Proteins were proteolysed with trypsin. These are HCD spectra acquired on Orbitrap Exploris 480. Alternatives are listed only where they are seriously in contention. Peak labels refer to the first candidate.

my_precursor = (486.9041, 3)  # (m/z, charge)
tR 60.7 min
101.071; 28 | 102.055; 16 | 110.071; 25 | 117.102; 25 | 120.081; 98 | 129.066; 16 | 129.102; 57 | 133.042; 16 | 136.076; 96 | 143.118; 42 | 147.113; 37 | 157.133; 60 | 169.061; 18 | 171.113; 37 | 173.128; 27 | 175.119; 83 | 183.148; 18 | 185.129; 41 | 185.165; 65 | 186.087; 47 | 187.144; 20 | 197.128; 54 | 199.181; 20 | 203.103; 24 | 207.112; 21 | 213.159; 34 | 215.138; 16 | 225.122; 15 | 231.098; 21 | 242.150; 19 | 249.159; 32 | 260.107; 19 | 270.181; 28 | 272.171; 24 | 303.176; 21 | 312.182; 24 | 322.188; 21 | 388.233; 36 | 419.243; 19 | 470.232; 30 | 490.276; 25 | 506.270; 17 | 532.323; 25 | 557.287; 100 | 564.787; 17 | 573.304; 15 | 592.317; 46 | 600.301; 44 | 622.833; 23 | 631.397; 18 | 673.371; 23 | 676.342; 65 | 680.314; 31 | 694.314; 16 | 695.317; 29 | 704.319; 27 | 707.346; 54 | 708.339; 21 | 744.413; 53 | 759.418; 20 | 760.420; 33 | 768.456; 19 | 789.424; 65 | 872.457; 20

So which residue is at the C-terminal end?
It is arginine (R).

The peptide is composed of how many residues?
12 residues in total.

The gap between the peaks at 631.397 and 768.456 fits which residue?
Observed 137.059, residue mass 137.059, matched to histidine (H).

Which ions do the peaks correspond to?
y1 +R: 175.119
y2 +P: 272.171
y3 +F: 419.243
y4 +I: 532.323
y5 +V: 631.397
y6 +H: 768.456
y9(2+) +AC[+57.0215]E: 564.787
y10(2+) +A: 600.301
y11(2+) +C[+57.0215]: 680.314
b2 +VC[+57.0215]: 260.107
imm(E): 102.055
imm(H): 110.071
imm(F): 120.081
imm(C(cam)): 133.042

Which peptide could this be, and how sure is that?
VC[+57.0215]AAC[+57.0215]EHVIFPR
Confidence: 99%